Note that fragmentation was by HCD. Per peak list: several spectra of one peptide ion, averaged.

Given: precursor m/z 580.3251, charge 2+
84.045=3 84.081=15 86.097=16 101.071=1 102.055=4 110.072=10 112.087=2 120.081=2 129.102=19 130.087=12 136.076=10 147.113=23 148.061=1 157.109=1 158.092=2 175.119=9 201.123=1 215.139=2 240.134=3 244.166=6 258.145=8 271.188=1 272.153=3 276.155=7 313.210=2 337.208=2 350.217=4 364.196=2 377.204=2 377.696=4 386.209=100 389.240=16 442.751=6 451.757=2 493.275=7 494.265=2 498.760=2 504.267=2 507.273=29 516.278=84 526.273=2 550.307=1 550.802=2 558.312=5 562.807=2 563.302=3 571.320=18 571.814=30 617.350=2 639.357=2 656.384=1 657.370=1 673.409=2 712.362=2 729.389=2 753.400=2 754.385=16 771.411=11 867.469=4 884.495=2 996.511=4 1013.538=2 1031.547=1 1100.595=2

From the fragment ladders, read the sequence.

At charge 2+, a precursor m/z of 580.3251 gives a neutral mass of 1158.636 Da.

y series, C-terminal residue first, counted from water plus a proton (19.018):
y1 147.113: +128.095 = K
y2 276.155: +129.042 = E
y3 389.240: +113.085 = L/I
y4 504.267: +115.027 = D
y5 617.350: +113.083 = L/I
Mass difference, last y ion to MH+: 542.29 = a gap, not read here

b series, read from the N-terminus, starting from a proton (1.007):
b2 313.210: +312.203 = a mass that would fit R + R
b(n) 656.384: +343.174 = a gap, not read here
b(n) 771.411: +115.027 = D
b(n) 884.495: +113.084 = L/I
b(n) 1013.538: +129.043 = E
Mass difference, last b ion to MH+ minus H2O: 128.09 = K

The complement of y 617.350 lies 230.09 from b 313.210: possibly E + T, or M + V (order not shown)

Combined: [312.203][230.09]LDLEK. These steps give only the mass of each gap. Any L could be I.

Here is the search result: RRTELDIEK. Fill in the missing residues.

- RR: calculated 312.202, observed 312.203
- TE: calculated 230.090, observed 230.09
Calculated mass 1158.636 Da; observed 1158.636 Da.

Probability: 99%
Peak identities: 147.113: y1, 276.155: y2, 389.240: y3, 504.267: y4, 617.350: y5, 313.210: b2, 272.153: b4++, 656.384: b5, 771.411: b6, 386.209: b6++, 884.495: b7, 442.751: b7++, 1013.538: b8, 507.273: b8++, 129.102: y1-H2O, 130.087: y1-NH3, 258.145: y2-H2O, 526.273: b4-NH3, 639.357: b5-NH3, 753.400: b6-H2O, 754.385: b6-NH3, 377.204: b6-H2O++, 377.696: b6-NH3++, 867.469: b7-NH3, 996.511: b8-NH3, 498.760: b8-NH3++, 571.320: precursor-H2O++, 571.814: precursor-NH3++, 84.045: immonium E-H2O, 84.081: immonium K-NH3, 86.097: immonium L/I, 102.055: immonium E, 112.087: immonium R-NH3